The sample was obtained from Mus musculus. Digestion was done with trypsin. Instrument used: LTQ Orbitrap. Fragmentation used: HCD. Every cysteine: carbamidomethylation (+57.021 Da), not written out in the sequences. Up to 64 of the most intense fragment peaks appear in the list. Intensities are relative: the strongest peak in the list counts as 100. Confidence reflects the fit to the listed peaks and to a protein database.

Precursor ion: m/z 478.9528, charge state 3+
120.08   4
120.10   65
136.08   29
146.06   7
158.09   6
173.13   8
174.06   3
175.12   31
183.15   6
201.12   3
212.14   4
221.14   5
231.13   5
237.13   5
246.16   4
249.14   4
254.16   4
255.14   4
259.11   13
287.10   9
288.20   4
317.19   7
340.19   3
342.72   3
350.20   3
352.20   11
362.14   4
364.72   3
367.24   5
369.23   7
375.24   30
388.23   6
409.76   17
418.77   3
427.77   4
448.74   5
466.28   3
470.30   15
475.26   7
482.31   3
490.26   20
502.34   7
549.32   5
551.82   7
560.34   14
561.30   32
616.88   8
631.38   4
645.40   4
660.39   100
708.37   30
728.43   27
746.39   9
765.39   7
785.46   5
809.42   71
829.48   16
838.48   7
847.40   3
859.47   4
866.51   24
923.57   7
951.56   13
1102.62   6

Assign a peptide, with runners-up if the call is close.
{"[Dimethyl]-SSLPRPSSILPPR": "probable"}

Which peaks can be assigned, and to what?
y12(2+) at 660.39; y1 at 175.12; y8 at 866.51; y10(2+) at 560.34; y3-17 at 352.20; y11(2+) at 616.88; y3 at 369.23; y10-17(2+) at 551.82; y1-17 at 158.09; y2-18 at 254.16; y2-17 at 255.14; y4 at 482.31

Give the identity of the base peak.
The identity of the m/z 660.39 peak is y12(2+): the last 12 residues (SLPRPSSILPPR), charge 2+.

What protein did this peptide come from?
Microtubule-associated protein 2 (Map2, P20357), residues 1544 to 1556.

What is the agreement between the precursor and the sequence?
The expected m/z is 478.9524, making the error +0.8 ppm.

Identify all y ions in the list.
y1, y3, y4, y8, y10, y11 and y12.